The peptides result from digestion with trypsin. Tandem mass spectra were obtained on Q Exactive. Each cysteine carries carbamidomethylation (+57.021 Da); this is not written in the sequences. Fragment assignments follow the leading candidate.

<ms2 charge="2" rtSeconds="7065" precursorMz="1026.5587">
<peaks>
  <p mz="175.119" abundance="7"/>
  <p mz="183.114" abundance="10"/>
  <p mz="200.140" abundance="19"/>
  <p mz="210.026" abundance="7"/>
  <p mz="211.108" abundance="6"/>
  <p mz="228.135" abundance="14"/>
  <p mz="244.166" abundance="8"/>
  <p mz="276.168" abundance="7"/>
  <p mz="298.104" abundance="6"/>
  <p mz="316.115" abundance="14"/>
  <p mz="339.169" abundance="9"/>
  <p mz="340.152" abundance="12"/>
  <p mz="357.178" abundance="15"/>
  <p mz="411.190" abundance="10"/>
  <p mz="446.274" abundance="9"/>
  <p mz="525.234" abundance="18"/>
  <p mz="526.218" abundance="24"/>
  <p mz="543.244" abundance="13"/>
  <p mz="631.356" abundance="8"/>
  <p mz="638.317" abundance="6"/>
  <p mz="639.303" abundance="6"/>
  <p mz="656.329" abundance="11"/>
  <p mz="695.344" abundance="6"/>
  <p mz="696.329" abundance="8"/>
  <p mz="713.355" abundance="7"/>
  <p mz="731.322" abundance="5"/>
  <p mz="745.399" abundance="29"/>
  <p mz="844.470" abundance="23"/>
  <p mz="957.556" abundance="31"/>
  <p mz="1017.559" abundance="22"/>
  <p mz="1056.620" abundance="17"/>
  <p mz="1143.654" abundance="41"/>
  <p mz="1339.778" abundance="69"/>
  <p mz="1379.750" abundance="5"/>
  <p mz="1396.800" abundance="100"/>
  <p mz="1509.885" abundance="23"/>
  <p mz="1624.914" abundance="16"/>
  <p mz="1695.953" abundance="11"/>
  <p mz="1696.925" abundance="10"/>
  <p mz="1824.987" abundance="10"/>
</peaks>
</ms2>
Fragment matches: y1 175.12, a2 200.14, b2-NH3 211.11, b2 228.14, y2 276.17, int EAD-H2O 298.10, int EAD 316.12, b3-H2O 339.17, b3-NH3 340.15, b3 357.18, b4-NH3 411.19, y4 446.27, b5-H2O 525.23, b5-NH3 526.22, b5 543.24, y6 631.36, b6-H2O 638.32, b6-NH3 639.30, b6 656.33, b7-H2O 695.34, b7-NH3 696.33, b7 713.36, y7 745.40, y8 844.47, y9 957.56, prec-H2O++ 1017.56, y10 1056.62, y11 1143.65, y13 1339.78, y14 1396.80, y15 1509.89, y16 1624.91, y17 1695.95, y18 1824.99
Rank 1: QVEADLGPVSVLVNNAGITR, 0.99
Modifications: none
Formula: C88H150N26O30
Mass error: +0.8 ppm
Intensity explained: 93%
Bond coverage: 15 of 19
Measured neutral mass: 2051.103 Da
Order not fixed by the main ion series: Q1-V2, P8-V9, N15-A16, G17-I18